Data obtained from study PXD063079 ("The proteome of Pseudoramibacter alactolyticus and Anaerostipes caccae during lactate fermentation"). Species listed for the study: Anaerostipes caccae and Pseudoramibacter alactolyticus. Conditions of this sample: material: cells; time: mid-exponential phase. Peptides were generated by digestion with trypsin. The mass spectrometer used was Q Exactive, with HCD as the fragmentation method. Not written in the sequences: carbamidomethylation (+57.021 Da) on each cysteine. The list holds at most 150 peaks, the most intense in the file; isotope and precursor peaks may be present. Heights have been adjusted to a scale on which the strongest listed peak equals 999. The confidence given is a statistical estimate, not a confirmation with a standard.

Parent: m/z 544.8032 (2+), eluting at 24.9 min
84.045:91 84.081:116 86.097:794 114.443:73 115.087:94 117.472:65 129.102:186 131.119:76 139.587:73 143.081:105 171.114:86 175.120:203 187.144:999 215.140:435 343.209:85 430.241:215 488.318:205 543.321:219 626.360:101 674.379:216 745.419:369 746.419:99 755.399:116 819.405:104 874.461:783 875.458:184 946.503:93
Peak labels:
175.120 → y1
488.318 → y4
674.379 → y6
745.419 → y7
874.461 → y8
215.140 → b2
187.144 → a2
115.087 → internal AA-CO
143.081 → internal AA
84.045 → immonium E-H2O
86.097 → immonium L/I
746.419 → y7 iso1
875.458 → y8 iso1
Match: TLEAADTVLR (confidence 99%)
PTMs: none
Calculated monoisotopic mass: 1087.5873 Da
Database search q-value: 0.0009
Protein: Phosphate acetyltransferase (pta, B0M9X1)
Species: Anaerostipes caccae